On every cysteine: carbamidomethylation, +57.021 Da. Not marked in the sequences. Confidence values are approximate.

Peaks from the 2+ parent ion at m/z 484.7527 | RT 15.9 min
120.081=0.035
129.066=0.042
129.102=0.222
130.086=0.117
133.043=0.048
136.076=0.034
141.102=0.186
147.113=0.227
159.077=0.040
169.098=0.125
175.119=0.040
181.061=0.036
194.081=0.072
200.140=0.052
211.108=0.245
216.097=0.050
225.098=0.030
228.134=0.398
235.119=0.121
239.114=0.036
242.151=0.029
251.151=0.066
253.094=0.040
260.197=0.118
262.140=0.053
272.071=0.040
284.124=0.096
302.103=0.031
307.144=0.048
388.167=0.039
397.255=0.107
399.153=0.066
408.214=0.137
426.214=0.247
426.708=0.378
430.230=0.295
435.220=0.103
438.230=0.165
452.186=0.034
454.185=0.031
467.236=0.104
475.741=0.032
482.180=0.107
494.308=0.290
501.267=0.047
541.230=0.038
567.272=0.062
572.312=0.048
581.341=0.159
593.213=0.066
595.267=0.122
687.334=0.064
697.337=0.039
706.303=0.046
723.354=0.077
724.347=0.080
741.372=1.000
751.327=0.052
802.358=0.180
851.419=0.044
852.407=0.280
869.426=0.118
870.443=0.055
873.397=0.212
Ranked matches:
#1 VQCSPHLK: 99%
Molecular formula: C41H69N13O12S
Calculated monoisotopic mass: 967.4909 Da
Mass error: -0.1 ppm
Matched intensity: 61%
Cleavages seen: 7 of 7
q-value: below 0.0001
Source protein: FZ domain-containing protein (LOC127366462, A0A8C4H0P9)
Organism: Dicentrarchus labrax
Precursor neutral mass: 967.491 Da
Identified fragments: y6 741.372, b2 228.134, y7-NH3++ 426.708, y4 494.308, y7-NH3 852.407, y7-H2O++ 426.214, b2-NH3 211.108, y1 147.113, y1-H2O 129.102, y5 581.341, internal-PH 235.119, y2 260.197, y7 869.426, y1-NH3 130.086, y3 397.255, internal-CSPH 482.180, y7++ 435.220, y6-NH3 724.347, y6-H2O 723.354, internal-HL 251.151, a2 200.140, imm(C(cam)) 133.043, y7-H2O 851.419, b3 388.167

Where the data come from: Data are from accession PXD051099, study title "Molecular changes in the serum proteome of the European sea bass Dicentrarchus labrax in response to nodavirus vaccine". The origin of the sample is Dicentrarchus labrax. Sample conditions: material: blood serum. The proteins were cleaved with trypsin. Instrument used: Orbitrap Exploris 480.